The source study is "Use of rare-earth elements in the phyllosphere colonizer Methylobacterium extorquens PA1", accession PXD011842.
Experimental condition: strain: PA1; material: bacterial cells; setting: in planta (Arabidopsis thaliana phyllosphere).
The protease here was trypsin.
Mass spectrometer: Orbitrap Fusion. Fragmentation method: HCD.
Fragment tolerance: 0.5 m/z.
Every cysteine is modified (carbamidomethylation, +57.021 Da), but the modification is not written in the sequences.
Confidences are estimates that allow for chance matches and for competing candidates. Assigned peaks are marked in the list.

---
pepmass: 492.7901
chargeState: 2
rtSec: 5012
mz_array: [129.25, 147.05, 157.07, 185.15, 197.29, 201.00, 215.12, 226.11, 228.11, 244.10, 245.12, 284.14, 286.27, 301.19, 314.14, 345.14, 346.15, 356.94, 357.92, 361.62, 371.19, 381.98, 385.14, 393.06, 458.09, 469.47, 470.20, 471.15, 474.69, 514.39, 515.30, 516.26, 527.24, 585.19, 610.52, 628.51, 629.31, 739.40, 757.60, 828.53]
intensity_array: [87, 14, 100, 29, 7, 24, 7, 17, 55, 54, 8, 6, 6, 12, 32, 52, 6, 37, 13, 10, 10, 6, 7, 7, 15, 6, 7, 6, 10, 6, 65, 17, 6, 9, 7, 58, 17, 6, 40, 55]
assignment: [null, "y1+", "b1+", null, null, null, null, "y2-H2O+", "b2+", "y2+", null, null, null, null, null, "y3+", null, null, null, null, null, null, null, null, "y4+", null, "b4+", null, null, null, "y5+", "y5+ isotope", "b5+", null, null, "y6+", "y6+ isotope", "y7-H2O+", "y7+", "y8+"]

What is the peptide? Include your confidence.
(carb)-LAELGITPK (probable)

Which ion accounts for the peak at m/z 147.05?
m/z 147.05 is due to y1+, that is, the last residue (K), charge 1+.

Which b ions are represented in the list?
b1, b2, b4 and b5.

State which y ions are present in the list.
y1, y2, y3, y4, y5, y6, y7 and y8.